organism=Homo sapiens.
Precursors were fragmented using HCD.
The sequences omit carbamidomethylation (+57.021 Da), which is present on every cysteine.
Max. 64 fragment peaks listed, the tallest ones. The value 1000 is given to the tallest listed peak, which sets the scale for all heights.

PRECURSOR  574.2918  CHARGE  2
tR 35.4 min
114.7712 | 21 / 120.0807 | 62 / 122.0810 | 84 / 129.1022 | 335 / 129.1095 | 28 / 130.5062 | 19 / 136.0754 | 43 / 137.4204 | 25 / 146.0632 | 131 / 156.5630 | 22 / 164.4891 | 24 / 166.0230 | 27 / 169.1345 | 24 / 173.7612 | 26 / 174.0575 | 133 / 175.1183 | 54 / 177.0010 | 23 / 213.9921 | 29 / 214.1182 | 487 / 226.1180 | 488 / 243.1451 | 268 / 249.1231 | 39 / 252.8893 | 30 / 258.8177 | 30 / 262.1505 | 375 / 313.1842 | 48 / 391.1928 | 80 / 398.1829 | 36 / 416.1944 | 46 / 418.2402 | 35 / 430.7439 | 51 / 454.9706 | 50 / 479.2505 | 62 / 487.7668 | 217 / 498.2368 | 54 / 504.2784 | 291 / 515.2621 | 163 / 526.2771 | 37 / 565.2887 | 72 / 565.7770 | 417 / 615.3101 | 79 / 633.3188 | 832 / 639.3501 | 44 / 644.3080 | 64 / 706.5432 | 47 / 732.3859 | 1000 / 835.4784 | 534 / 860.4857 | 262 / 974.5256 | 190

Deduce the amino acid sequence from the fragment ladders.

The precursor has m/z 574.2918 and charge 2+, which gives a neutral mass of 1146.569 Da.

y ladder, read from the C-terminal end, beginning with water plus a proton (19.018):
y1 175.1183: +156.1005 = R
y2 262.1505: +87.0322 = S
y3 391.1928: +129.0423 = E
y4 504.2784: +113.0856 = L/I
y5 633.3188: +129.0404 = E
y6 732.3859: +99.0671 = V
y7 860.4857: +128.0998 = K
y8 974.5256: +114.0399 = N
Gap between the last y ion and the whole peptide (MH+): 173.05 = M with the terminal +42.01

b ions: N-terminus first, starting mass one proton (1.007):
b1 174.0575: +173.0502 = M with the terminal +42.01
b3 416.1944: +242.1369 = possibly E + L/I, or K + N (order not shown)
b4 515.2621: +99.0677 = V
b5 644.3080: +129.0459 = E

Peptide: [Acetyl]-MNKVELESR | calculated mass: 1146.570 Da. The ladders do not distinguish L from I.

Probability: 99%
Matched peaks: 146.0632 (a1), 174.0575 (b1), 175.1183 (y1), 243.1451 (internal-NK), 262.1505 (y2), 391.1928 (y3), 398.1829 (b3-H2O), 416.1944 (b3), 430.7439 (y7(2+)), 479.2505 (y8-NH3(2+)), 487.7668 (y8(2+)), 498.2368 (b4-NH3), 504.2784 (y4), 515.2621 (b4), 565.2887 (prec-H2O(2+)), 565.7770 (prec-NH3(2+)), 615.3101 (y5-H2O), 633.3188 (y5), 644.3080 (b5), 732.3859 (y6), 860.4857 (y7), 974.5256 (y8)